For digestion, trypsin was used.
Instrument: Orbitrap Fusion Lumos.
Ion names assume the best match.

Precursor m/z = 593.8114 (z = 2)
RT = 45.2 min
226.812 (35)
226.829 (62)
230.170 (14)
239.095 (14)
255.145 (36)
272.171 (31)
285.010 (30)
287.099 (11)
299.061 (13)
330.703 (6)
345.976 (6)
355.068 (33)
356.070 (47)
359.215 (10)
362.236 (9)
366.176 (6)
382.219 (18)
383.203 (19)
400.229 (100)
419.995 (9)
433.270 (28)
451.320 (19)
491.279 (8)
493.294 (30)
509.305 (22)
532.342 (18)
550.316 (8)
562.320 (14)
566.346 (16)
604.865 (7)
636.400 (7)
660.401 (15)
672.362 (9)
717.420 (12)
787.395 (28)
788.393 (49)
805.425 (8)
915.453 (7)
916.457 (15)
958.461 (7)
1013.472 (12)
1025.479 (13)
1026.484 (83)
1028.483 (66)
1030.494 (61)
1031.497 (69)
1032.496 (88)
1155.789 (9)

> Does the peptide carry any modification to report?
Yes - a TMTpro tag on the N-terminus.

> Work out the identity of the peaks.
y3+ = 400.23 | y2-NH3+ = 255.15 | y2+ = 272.17 | b4+ = 787.40 | b2+ = 509.31 | y3-NH3+ = 383.20 | y3-H2O+ = 382.22 | b1+ = 362.24 | b3+ = 672.36 | b5+ = 915.45

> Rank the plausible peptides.
[TMTpro]-GFYDQPR (prob. 98%)

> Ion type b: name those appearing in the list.
b1, b2, b3, b4 and b5.

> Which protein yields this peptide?
Polysaccharide polymerase (Bd1689, Q6MME5), residues 269 to 275.